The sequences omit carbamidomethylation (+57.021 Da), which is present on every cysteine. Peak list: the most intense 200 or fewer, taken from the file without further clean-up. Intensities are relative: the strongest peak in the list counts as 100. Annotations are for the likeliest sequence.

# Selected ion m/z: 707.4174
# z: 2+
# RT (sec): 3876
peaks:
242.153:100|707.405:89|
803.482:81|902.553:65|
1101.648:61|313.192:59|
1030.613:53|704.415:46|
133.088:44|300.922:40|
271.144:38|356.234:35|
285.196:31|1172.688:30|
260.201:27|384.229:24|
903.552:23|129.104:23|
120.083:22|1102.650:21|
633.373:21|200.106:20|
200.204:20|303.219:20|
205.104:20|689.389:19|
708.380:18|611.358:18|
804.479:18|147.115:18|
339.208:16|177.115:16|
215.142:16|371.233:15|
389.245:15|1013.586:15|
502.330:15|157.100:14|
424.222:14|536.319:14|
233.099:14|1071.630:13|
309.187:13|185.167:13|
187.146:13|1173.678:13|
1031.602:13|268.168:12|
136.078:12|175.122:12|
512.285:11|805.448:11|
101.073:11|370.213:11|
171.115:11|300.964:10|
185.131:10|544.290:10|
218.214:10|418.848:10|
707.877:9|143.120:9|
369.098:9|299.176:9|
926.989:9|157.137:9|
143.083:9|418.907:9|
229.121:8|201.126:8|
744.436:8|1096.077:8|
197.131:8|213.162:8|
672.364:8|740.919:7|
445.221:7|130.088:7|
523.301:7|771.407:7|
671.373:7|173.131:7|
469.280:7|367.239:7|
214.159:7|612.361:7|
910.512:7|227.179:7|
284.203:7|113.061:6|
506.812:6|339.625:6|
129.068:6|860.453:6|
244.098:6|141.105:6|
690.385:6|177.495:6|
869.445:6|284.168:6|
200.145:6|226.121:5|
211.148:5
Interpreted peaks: y1 147.115 | y2 260.201 | y3 389.245 | y4 502.330 | y5 633.373 | y6 704.415 | y7 803.482 | y8 902.553 | y9 1030.613 | y10 1101.648 | y11 1172.688 | b2 129.068 | b3 242.153 | b4 313.192 | b5 384.229 | b6 512.285 | b7 611.358 | y1-H2O 129.104 | y1-NH3 130.088 | y3-H2O 371.233 | y9-NH3 1013.586 | a2 101.073 | a3 214.159 | a4 285.196 | a5 356.234 | internal-AA 143.083 | internal-GL-CO 143.120 | internal-LA-CO 157.137 | internal-GL 171.115 | internal-LA 185.131 | internal-AQ 200.106 | internal-AAQ 271.144 | internal-AQV 299.176 | internal-AAQV 370.213 | internal-AMIE 445.221 | b7+i 612.361 | y7+i 804.479 | y8+i 903.552 | y10+i 1102.650
First choice: AGLAAQVVAMIELK
Estimated confidence: 0.99
Modified residues: none; Calculated monoisotopic mass: 1412.8061 Da; Intensity explained: 55%; Cleavages seen: 12 of 13; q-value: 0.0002; Observed mass: 1412.820 Da; Order not fixed by the main ion series: A1-G2

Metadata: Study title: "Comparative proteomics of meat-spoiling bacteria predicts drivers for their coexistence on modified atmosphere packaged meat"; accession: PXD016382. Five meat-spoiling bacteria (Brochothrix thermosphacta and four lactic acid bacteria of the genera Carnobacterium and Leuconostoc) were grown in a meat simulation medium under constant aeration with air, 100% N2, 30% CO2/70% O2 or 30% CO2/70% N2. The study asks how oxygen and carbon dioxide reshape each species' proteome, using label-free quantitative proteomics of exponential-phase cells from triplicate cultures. Experimental condition: material: bacterial cells; medium: meat simulation medium; time: exponential growth phase. Cleaved with trypsin. For these measurements the instrument was Q Exactive HF-X and fragmentation was done by HCD.